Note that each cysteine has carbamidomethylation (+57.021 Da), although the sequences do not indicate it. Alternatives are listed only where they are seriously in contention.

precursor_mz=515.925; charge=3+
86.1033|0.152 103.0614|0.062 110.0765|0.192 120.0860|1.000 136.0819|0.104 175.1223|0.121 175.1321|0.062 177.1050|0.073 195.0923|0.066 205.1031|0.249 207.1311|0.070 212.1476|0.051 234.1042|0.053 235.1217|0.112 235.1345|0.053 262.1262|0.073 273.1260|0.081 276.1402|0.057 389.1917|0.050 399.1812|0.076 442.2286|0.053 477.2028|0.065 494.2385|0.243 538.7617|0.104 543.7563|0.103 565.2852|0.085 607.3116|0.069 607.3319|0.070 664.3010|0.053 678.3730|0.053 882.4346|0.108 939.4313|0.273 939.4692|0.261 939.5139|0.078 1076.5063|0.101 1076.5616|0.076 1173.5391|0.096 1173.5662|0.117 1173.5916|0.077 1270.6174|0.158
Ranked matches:
#1 FGAPPHGGFAIGFDR - 0.99
Mods: none
Molecular formula: C73H100N20O18
Calculated monoisotopic mass: 1544.7524 Da
Bonds covered: 10 of 14
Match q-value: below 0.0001
Source protein: Aspartate--tRNA(Asp/Asn) ligase (aspS, P56459)
Species: Helicobacter pylori
Residues the ladder does not order: F1-G2, G8-F9, G12-D14
Peak annotations: 175.1223 -> y1 | 177.1050 -> a2 | 195.0923 -> int(HG) | 205.1031 -> b2 | 235.1217 -> int(PH) | 273.1260 -> y2-17 | 276.1402 -> b3 | 389.1917 -> int(PPHG) | 399.1812 -> int(HGGF) | 477.2028 -> y4-17 | 494.2385 -> y4 | 538.7617 -> y10^2 | 607.3116 -> b6 | 664.3010 -> b7 | 678.3730 -> y6 | 882.4346 -> y8 | 939.4313 -> b10 | 939.4692 -> y9 | 1076.5063 -> y10 | 1173.5916 -> y11 | 1270.6174 -> y12

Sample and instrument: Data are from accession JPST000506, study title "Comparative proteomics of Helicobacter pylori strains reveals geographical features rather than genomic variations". Conditions of this sample: organism: Helicobacter pylori. Digestion: trypsin.